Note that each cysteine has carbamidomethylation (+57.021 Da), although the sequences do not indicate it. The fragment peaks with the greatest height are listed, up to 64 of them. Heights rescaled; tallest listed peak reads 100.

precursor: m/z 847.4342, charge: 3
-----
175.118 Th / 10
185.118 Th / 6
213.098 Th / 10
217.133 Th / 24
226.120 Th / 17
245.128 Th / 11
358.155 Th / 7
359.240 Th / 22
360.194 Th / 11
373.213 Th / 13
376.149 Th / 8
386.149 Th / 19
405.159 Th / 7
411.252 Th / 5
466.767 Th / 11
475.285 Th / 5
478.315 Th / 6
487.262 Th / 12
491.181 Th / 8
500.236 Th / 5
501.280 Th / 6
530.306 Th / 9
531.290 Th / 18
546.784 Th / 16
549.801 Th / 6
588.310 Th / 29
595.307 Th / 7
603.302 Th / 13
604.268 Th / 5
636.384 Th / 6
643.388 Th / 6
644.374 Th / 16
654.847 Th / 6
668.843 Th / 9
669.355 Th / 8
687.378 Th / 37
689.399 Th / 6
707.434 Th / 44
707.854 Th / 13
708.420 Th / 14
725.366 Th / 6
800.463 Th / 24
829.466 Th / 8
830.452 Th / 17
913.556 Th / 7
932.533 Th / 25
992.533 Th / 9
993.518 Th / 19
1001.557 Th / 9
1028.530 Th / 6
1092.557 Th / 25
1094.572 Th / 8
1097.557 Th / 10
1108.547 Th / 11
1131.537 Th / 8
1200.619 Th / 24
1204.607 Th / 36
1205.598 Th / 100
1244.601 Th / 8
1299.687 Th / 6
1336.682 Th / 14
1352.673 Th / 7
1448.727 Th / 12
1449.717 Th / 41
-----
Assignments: 175.12 -> y1, 359.24 -> y3, 530.31 -> y5, 643.39 -> y6, 829.47 -> y7, 992.53 -> y8, 1204.61 -> y10, 1448.73 -> y12, 478.32 -> b4, 636.38 -> b6, 932.53 -> b9, 466.77 -> b9²⁺, 1092.56 -> b10, 546.78 -> b10²⁺, 595.31 -> b11²⁺, 1336.68 -> b12, 668.84 -> b12²⁺, 689.40 -> b7-H2O, 376.15 -> PDY internal, 386.15 -> PQC internal, 405.16 -> CPF internal
Peptide call: KVHLSAAPQCPFPDYWLGNALR
Assignment confidence: 99%
PTMs: only the fixed ones
Molecular formula: C117H174N32O30S
Calculated mass: 2539.2794 Da
Matched intensity: 29%
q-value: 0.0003
Neutral mass: 2539.281 Da

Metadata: This sample is of Musa AAB Group origin. Fruit pulp proteomes of two plantain banana cultivars were followed from bunch emergence to maturity to study starch and sugar synthesis and breakdown. Five plants per cultivar were sampled repeatedly, one fruit per plant, at successive weeks after bunch emergence (6 to 12 weeks analysed by proteomics), combined with metabolite quantification and flux modelling. Conditions of this sample: material: fruit pulp; extract: phenol extraction, ammonium acetate precipitation, tryptic digest. Proteolysis was carried out with trypsin. These spectra were measured on Q Exactive.